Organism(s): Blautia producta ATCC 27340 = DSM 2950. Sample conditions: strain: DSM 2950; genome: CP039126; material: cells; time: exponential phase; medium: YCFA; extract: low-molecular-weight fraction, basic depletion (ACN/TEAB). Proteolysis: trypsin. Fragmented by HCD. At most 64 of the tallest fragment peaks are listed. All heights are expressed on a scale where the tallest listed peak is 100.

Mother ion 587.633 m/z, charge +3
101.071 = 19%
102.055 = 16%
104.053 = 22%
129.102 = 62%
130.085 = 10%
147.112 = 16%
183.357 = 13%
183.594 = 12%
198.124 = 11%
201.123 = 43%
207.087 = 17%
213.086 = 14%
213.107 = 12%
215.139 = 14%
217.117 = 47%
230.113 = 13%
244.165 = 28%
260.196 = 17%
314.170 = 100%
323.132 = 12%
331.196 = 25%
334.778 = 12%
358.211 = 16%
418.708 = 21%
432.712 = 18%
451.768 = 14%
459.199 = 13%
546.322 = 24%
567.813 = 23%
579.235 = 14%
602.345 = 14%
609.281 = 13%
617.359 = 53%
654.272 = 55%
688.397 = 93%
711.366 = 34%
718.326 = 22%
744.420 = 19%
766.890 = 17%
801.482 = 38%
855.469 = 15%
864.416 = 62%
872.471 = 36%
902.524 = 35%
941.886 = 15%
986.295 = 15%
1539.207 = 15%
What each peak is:
imm(Q) 101.071
imm(E) 102.055
imm(M) 104.053
y1-18 129.102
y1-17 130.085
y1 147.112
int. TI 215.139
int. QT 230.113
y2 244.165
y3-17 314.170
b3-17 323.132
y3 331.196
y9^2 451.768
y5 546.322
y11^2 567.813
y6 617.359
y7 688.397
y14^2 711.366
y8 801.482
y9 902.524
Possible peptides:
* NPQTGETMTIAASKSPK, probability 0.99
Chemical formula: C73H125N21O27S
Monoisotopic mass: 1759.8774 Da
Matched intensity: 53%
Bond coverage: 10 of 16
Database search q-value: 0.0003
Order not fixed by the main ion series: N1-Q3, T4-E6, T7-M8, S13-K14